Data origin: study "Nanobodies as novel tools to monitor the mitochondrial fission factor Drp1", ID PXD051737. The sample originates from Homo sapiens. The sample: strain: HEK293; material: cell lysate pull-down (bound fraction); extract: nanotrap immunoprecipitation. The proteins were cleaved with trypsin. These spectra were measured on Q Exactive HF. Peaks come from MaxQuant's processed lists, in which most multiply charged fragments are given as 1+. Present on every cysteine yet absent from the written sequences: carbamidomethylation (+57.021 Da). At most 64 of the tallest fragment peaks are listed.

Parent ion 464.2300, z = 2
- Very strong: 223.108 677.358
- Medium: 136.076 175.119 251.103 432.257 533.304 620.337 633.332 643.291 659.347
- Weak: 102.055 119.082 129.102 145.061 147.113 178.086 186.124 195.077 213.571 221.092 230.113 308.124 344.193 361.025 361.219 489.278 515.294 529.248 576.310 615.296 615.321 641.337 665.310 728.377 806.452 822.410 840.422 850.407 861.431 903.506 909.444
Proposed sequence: SYGSTASVR [0.99]
Monoisotopic mass: 926.4458 Da | Intensity explained: 81% | Cleavages seen: 7 of 8 | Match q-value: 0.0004 | Taxon: Homo sapiens | Precursor neutral mass: 926.445 Da | Order taken from the database: S7-V8
Fragment annotation: 136.076 = immonium Y | 145.061 = int GS | 175.119 = y1 | 221.092 = int YG | 223.108 = a2 | 251.103 = b2 | 308.124 = b3 | 344.193 = y3-17 | 361.219 = y3 | 432.257 = y4 | 515.294 = y5-18 | 533.304 = y5 | 620.337 = y6 | 659.347 = y7-18 | 677.358 = y7 | 822.410 = y8-18 | 840.422 = y8